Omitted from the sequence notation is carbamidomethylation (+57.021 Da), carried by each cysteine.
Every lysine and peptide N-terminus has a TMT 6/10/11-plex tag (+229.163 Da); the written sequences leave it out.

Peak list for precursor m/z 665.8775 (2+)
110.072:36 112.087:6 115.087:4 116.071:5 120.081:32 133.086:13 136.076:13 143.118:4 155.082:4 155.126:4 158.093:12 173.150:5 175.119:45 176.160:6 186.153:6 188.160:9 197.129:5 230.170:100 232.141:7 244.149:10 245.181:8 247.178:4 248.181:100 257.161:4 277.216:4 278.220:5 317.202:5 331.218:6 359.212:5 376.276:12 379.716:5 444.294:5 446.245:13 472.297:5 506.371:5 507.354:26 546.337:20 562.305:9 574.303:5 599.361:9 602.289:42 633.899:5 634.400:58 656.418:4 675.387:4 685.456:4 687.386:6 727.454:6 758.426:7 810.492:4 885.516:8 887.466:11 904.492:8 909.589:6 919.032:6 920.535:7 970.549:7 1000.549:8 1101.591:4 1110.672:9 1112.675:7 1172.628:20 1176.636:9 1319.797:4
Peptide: TDQLAELVGR
Assignment confidence: secure
PTMs: only the fixed ones
Bond coverage: 9 of 9
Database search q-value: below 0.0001
Source protein: Periplasmic binding protein of ABC transporter for natural amino acids (Synpcc7942_1861, Q31M28)
Protein positions: 273-282
Precursor neutral mass: 1329.740 Da
Assigned peaks: R-NH3 immonium = 112.087 | y1-NH3 = 158.093 | y1 = 175.119 | whole tag = 230.170 | y2 = 232.141 | b1 = 331.218 | y4 = 444.294 | b2 = 446.245 | b3 = 574.303 | b4 = 687.386 | b5 = 758.426 | y8 = 885.516 | b6 = 887.466 | b7 = 1000.549

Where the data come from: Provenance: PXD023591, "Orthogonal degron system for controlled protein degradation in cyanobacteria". The material is from Synechococcus elongatus PCC 7942 = FACHB-805. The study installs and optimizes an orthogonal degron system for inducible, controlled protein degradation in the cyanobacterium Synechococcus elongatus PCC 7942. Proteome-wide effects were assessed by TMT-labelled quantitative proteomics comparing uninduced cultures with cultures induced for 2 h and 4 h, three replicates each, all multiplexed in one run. Recorded for this sample: strain: PCC 7942; method: TMT labelling, nanoLC-MS/MS Q Exactive HF-X, HCD DDA; mixed conditions: uninduced, 2 h induced, 4 h induced degron system (3 replicates each). Proteins were digested with trypsin.